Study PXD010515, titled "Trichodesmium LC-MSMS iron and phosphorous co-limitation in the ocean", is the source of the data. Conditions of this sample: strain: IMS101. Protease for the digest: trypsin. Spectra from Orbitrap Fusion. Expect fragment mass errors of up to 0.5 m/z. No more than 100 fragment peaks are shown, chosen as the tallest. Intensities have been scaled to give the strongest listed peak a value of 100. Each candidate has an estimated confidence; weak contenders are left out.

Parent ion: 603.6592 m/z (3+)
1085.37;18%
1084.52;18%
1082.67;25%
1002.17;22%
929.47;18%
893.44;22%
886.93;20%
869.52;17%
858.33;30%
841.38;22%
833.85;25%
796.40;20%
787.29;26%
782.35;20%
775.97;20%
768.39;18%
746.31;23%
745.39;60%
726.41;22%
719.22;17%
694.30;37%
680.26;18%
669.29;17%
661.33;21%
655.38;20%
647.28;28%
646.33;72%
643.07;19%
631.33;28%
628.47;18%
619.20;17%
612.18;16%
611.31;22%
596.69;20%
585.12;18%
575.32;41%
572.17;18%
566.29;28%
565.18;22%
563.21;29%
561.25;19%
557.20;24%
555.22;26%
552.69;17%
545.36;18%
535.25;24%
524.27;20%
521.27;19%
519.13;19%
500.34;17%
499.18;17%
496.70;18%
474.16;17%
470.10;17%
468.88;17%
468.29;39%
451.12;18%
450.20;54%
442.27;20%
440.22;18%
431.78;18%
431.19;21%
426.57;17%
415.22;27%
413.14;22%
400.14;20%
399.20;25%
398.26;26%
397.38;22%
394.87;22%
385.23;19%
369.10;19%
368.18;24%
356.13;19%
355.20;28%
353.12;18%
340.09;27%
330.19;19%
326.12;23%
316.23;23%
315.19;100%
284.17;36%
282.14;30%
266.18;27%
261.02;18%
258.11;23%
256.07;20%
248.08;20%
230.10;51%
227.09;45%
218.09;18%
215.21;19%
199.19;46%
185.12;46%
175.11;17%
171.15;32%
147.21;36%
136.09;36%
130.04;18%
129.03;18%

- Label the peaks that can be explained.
  147.21 (y1 +K) | 218.09 (y2 +A) | 315.19 (y3 +P) | 575.32 (y5 +ME) | 646.33 (y6 +A) | 745.39 (y7 +V) | 1084.52 (y10 +PEI) | 869.52 (y16^2+) | 258.11 (b2 +AW) | 355.20 (b3 +P) | 442.27 (b4 +S) | 796.40 (b15^2+) | 230.10 (a2) | 647.28 (y6 isotope) | 746.31 (y7 isotope)

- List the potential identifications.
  {"AWPSVLAPEIVAMEPAK": "99%"}

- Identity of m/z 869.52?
  m/z 869.52 is assigned as y16^2+, that is, the last 16 residues (WPSVLAPEIVAMEPAK), charge 2+.

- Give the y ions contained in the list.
  y1, y2, y3, y5, y6, y7, y10 and y16.

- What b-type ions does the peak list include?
  b2, b3, b4 and b15.

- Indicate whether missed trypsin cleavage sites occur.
  No, none.